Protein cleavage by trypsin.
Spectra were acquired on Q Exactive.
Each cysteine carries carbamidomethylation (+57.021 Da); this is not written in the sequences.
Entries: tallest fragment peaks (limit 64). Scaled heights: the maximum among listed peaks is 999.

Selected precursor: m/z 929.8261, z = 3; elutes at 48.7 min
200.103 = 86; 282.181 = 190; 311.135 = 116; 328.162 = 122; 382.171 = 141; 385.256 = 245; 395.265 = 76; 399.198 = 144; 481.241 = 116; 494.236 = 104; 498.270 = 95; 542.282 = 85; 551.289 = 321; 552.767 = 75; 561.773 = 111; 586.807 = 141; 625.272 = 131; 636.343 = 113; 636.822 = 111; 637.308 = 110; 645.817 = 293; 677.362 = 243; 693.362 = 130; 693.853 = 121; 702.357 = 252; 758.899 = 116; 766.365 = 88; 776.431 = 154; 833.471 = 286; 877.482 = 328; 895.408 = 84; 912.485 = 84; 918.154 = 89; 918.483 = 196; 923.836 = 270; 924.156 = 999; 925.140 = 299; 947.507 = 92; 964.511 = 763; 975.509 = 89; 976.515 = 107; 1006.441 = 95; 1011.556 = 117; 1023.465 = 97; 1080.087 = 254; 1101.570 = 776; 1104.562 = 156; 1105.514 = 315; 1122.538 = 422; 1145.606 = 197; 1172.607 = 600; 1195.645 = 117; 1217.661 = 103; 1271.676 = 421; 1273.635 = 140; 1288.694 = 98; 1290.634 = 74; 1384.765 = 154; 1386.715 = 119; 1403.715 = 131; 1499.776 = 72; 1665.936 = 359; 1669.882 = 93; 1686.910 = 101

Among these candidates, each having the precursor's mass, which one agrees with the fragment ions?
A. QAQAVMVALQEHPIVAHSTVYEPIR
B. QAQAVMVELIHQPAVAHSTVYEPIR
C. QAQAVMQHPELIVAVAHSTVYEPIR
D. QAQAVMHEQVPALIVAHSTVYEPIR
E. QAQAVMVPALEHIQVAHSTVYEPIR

D fits best.

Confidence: very high
Assigned peaks:
| m/z | ion |
|---|---|
| 385.256 | y3 |
| 677.362 | y5 |
| 776.431 | y6 |
| 877.482 | y7 |
| 964.511 | y8 |
| 1101.570 | y9 |
| 551.289 | y9^2+ |
| 1172.607 | y10 |
| 586.807 | y10^2+ |
| 1271.676 | y11 |
| 636.343 | y11^2+ |
| 1384.765 | y12 |
| 1665.936 | y15 |
| 833.471 | y15^2+ |
| 1011.556 | y18^2+ |
| 1080.087 | y19^2+ |
| 1145.606 | y20^2+ |
| 200.103 | b2 |
| 328.162 | b3 |
| 399.198 | b4 |
| 498.270 | b5 |
| 766.365 | b7 |
| 895.408 | b8 |
| 1023.465 | b9 |
| 1122.538 | b10 |
| 561.773 | b10^2+ |
| 1290.634 | b12 |
| 645.817 | b12^2+ |
| 1403.715 | b13 |
| 702.357 | b13^2+ |
| 758.899 | b14^2+ |
| 1686.910 | b16 |
| 912.485 | b17^2+ |
| 542.282 | y9-18^2+ |
| 311.135 | b3-17 |
| 382.171 | b4-17 |
| 481.241 | b5-17 |
| 1006.441 | b9-17 |
| 1105.514 | b10-17 |
| 552.767 | b10-18^2+ |
| 637.308 | b12-17^2+ |
| 693.853 | b13-17^2+ |
| 1499.776 | b14-17 |
| 1669.882 | b16-17 |
| 924.156 | p-17^3+ |
| 282.181 | internal-PAL |
| 395.265 | internal-PALI |
| 494.236 | internal-HEQV |